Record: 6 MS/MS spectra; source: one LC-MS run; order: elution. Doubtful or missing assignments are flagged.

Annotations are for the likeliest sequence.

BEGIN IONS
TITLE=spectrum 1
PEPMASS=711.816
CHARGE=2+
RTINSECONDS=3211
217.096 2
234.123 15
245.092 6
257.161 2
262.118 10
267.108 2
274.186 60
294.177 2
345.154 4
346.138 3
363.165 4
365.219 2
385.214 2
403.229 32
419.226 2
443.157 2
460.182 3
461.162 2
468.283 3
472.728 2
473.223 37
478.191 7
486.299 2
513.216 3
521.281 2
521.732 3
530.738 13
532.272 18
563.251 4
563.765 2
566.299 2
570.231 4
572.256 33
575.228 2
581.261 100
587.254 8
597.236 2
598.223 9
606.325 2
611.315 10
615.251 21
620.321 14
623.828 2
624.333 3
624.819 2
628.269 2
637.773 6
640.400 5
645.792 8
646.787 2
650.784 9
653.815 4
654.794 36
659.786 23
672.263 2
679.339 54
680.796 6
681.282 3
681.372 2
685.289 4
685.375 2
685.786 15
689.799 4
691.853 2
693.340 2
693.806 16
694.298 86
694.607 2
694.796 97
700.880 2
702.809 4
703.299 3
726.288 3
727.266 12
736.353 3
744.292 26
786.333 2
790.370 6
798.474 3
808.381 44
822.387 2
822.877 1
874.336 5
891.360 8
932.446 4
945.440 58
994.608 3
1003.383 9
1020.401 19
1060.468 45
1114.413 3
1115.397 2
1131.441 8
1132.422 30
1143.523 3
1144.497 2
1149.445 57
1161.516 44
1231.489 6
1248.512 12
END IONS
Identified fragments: -
Peptide call: not identified

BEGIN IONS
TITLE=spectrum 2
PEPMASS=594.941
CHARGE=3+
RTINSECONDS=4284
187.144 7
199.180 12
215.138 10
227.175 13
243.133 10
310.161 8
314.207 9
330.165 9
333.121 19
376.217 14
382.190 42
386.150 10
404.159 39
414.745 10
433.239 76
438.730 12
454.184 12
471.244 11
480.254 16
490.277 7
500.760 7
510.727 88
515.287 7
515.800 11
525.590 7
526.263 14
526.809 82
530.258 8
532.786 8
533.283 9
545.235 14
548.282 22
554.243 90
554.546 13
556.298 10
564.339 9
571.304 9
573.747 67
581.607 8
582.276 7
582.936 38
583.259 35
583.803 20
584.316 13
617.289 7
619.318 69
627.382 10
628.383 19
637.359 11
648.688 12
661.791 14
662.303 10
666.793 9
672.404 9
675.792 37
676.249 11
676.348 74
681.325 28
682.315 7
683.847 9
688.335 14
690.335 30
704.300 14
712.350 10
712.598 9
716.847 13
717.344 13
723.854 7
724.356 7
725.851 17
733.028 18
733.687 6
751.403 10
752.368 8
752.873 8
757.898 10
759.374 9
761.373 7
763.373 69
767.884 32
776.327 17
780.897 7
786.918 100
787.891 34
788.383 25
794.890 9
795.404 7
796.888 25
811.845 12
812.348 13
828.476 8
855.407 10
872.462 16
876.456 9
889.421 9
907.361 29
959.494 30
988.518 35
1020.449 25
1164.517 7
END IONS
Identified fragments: -
Peptide call: unidentified

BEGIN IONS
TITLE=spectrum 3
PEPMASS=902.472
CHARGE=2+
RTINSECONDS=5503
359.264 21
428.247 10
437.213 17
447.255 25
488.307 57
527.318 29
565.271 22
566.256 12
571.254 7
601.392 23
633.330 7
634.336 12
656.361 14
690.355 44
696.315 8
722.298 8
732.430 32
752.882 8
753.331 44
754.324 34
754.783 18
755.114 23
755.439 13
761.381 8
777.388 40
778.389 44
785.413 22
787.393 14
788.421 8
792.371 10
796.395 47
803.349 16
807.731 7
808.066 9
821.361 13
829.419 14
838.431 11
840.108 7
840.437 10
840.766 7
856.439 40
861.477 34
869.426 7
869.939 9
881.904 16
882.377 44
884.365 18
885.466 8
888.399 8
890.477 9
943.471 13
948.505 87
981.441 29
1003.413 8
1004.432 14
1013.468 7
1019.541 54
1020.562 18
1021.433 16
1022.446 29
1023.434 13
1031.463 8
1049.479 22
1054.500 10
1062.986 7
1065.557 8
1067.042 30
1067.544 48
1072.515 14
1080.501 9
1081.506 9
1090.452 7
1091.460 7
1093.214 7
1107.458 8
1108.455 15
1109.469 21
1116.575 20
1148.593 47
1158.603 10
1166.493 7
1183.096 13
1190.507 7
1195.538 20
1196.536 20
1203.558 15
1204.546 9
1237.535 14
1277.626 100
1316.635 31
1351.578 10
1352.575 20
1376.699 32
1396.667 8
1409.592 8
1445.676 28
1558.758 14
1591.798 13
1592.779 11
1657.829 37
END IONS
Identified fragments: -
Peptide call: unidentified

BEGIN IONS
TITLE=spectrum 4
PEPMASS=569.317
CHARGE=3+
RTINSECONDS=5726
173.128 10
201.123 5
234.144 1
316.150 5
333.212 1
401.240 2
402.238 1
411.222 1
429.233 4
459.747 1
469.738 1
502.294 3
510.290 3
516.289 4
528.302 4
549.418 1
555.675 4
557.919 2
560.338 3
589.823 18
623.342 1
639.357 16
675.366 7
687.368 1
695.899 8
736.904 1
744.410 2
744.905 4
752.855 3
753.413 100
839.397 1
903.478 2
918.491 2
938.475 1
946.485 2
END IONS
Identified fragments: -
Peptide call: unknown

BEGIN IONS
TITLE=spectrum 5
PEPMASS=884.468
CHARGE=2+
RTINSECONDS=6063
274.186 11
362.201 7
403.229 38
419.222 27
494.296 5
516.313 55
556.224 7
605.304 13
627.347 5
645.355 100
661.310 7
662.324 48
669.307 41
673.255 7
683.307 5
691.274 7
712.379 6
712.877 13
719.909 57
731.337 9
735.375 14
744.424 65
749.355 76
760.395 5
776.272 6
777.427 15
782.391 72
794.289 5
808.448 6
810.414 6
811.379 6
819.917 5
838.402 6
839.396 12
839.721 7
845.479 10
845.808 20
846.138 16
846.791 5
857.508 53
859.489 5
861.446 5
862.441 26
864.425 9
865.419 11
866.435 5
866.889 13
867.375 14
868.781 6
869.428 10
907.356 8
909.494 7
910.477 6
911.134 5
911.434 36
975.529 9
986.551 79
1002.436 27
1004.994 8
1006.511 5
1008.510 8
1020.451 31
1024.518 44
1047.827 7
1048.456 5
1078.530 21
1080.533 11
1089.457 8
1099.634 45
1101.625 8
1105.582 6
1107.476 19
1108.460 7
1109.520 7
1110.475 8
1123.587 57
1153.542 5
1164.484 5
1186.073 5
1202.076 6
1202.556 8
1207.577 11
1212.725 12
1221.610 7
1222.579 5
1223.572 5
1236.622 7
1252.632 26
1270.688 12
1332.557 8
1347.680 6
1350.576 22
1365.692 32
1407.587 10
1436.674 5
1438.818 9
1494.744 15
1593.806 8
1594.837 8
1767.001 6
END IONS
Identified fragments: -
Peptide call: none found

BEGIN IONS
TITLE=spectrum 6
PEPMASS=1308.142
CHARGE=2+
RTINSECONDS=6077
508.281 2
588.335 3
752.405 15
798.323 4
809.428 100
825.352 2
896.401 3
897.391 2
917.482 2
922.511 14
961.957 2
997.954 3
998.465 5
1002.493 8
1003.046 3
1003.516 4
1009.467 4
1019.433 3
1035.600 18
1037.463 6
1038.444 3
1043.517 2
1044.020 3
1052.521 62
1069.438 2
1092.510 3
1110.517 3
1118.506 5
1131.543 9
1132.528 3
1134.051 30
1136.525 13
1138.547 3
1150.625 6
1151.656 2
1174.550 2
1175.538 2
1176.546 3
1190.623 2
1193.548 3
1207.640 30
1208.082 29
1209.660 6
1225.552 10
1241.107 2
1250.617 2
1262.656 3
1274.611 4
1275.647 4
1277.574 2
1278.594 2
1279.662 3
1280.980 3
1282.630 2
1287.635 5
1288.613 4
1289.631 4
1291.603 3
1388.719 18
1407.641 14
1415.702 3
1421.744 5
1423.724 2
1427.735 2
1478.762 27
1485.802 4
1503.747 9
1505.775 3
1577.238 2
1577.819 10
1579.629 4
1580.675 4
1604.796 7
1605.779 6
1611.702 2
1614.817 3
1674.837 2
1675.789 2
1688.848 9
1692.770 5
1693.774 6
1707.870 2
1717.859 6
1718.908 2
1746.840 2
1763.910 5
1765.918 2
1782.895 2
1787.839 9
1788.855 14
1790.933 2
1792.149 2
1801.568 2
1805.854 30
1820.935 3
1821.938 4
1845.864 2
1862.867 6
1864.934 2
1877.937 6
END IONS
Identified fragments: [(508.281, "y4+"), (752.405, "y6+ +PF"), (809.428, "y7+ +G"), (922.511, "y8+ +I"), (1035.600, "y9+ +L"), (1150.625, "y10+ +D"), (1207.640, "y11+ +G"), (1421.744, "y13+ +DV"), (1478.762, "y14+ +G"), (1707.870, "y16+ +QT"), (1821.938, "y18+ +GG"), (1208.082, "y23++"), (1580.675, "b16+"), (1693.774, "b17+ +L"), (1190.623, "y11-NH3+"), (1044.020, "y21-H2O++"), (1019.433, "b10-NH3+"), (1176.546, "b12-H2O+"), (1788.855, "b18-H2O+"), (1845.864, "b19-H2O+")]
Peptide call: TVFYPEGGGQTGDVGDLIGPFGYIR, 0.99
Cleavages seen: 12 of 24
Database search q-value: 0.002
Order taken from the database: T1-V2, F3-G7, Q10-T11, D13-V14, P20-F21, G22-R25

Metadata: The peptides result from digestion with trypsin. The instrument in this experiment was LTQ Orbitrap Velos; ions were fragmented by CID.